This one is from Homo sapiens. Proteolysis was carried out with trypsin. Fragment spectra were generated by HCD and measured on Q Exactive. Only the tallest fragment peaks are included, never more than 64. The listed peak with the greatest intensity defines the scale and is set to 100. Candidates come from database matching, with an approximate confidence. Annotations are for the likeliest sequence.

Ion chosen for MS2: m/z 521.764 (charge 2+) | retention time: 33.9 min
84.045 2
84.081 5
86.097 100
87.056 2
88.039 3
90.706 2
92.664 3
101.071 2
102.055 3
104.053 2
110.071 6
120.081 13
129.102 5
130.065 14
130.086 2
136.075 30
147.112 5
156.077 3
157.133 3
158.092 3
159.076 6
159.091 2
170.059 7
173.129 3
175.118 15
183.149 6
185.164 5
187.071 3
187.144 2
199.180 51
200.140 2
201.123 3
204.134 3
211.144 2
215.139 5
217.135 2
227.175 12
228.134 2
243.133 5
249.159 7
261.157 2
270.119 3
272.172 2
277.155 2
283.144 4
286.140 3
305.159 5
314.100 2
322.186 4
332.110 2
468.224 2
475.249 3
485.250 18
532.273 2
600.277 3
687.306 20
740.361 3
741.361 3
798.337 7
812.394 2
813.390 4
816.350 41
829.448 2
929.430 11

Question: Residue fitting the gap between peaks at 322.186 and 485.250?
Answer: The two peaks differ by 163.064; this matches tyrosine (Y), residue mass 163.063.

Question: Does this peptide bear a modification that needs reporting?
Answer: No modifications to list.

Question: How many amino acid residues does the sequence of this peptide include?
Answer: Peptide length = 8 residues.

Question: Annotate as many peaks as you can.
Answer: {"y1+": 175.118, "y2+": 322.186, "y3+": 485.250, "y4+": 600.277, "y5+": 687.306, "y6+": 816.350, "y7+": 929.430, "b2+": 227.175, "y1-NH3+": 158.092, "y2-NH3+": 305.159, "y3-NH3+": 468.224, "y6-H2O+": 798.337, "a2+": 199.180, "int. LE-CO": 215.139, "int. LE": 243.133, "int. ESD-H2O": 314.100, "int. ESD": 332.110, "imm E-H2O": 84.045, "imm L/I": 86.097, "imm D": 88.039, "imm E": 102.055, "imm F": 120.081, "imm Y": 136.075}

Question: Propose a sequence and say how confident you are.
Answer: LLESDYFR
Reliability: 0.99
Not ruled out: none found